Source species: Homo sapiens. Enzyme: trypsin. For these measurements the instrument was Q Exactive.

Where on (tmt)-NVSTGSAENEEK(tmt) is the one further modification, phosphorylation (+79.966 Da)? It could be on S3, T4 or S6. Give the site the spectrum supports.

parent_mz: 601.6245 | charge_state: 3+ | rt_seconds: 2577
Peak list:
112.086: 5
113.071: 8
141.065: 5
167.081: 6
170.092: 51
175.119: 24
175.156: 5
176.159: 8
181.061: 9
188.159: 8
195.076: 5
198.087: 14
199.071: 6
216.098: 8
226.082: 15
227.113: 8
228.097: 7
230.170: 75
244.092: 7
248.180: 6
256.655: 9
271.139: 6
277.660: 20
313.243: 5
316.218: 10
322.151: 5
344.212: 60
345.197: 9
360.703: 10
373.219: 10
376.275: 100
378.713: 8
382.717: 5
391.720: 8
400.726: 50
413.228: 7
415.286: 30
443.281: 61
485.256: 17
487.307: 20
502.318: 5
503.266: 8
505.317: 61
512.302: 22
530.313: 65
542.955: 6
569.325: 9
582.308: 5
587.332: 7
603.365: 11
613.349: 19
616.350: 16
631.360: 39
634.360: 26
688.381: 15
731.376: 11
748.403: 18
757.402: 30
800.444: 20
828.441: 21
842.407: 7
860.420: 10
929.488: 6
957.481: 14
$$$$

b4 at 631.360 and b5 at 688.381 can be matched with the modification on S6, but not with it on T4. Take b3 at 530.313, b4 at 631.360 and b5 at 688.381: this evidence fits S6 and not S3. (tmt)-NVSTGS(ph)AENEEK(tmt), with S6 as the site.

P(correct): 99%
Marked peaks: 216.098: int(EN-CO) | 226.082: int(EN-H2O) | 230.170: intact tag | 244.092: int(EN) | 316.218: a1 | 344.212: b1 | 376.275: y1 | 415.286: a2 | 443.281: b2 | 487.307: y2-H2O | 502.318: a3 | 505.317: y2 | 512.302: b3-H2O | 530.313: b3 | 603.365: a4 | 613.349: b4-H2O | 616.350: y3-H2O | 631.360: b4 | 634.360: y3 | 688.381: b5 | 731.376: y4-NH3 | 748.403: y4 | 757.402: b6-H3PO4 | 828.441: b7-H3PO4 | 860.420: y5-NH3 | 957.481: b8-H3PO4